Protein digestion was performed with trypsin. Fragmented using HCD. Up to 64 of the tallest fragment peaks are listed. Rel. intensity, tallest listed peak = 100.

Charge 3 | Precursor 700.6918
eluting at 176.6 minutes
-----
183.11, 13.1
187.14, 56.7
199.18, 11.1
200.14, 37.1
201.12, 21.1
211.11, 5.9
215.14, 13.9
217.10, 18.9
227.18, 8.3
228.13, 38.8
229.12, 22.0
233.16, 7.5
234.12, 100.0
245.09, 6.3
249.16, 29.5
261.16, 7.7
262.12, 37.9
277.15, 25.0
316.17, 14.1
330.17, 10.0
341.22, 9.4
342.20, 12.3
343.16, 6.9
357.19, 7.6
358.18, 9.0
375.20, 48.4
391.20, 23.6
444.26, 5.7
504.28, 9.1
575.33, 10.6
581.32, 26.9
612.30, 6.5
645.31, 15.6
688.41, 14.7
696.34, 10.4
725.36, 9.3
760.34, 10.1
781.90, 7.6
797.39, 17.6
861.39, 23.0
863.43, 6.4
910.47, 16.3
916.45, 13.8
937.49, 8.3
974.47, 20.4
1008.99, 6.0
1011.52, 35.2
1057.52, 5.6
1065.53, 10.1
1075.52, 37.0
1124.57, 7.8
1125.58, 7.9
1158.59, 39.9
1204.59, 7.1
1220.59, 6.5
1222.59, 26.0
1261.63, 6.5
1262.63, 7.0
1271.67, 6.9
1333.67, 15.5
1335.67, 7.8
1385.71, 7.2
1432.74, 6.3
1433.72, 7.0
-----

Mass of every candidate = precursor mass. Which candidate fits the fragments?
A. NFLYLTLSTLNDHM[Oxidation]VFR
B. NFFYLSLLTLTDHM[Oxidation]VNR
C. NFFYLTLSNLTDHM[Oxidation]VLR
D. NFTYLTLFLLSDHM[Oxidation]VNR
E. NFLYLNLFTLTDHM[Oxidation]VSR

E
How many b and y ions match? 5 for A, 1 for B, 1 for C, 1 for D and 12 for E.

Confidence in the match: 0.99
Fragment assignments: 645.31 -> y5, 760.34 -> y6 +D, 861.39 -> y7 +T, 974.47 -> y8 +L, 1075.52 -> y9 +T, 1222.59 -> y10 +F, 1335.67 -> y11 +L, 725.36 -> y12²⁺ +N, 781.90 -> y13²⁺ +L, 863.43 -> y14²⁺ +Y, 262.12 -> b2 +NF, 375.20 -> b3 +L, 444.26 -> y4-CH4SO, 581.32 -> y5-CH4SO, 696.34 -> y6-CH4SO, 797.39 -> y7-CH4SO, 910.47 -> y8-CH4SO, 1011.52 -> y9-CH4SO, 1057.52 -> y9-H2O, 1158.59 -> y10-CH4SO, 1204.59 -> y10-H2O, 1271.67 -> y11-CH4SO, 1385.71 -> y12-CH4SO, 245.09 -> b2-NH3, 357.19 -> b3-H2O, 358.18 -> b3-NH3, 234.12 -> a2, 341.22 -> internal LNL, 391.20 -> internal YLN, 504.28 -> internal LYLN
Likely co-fragmented peptide: TIDLLILNAPYHTAHSFSDLPVGFR (4+, m/z 700.12): 215.14 -> b2, 330.17 -> b3, 575.33 -> y5, 688.41 -> y6, 1124.57 -> y10, 1261.63 -> y11, 1433.72 -> y13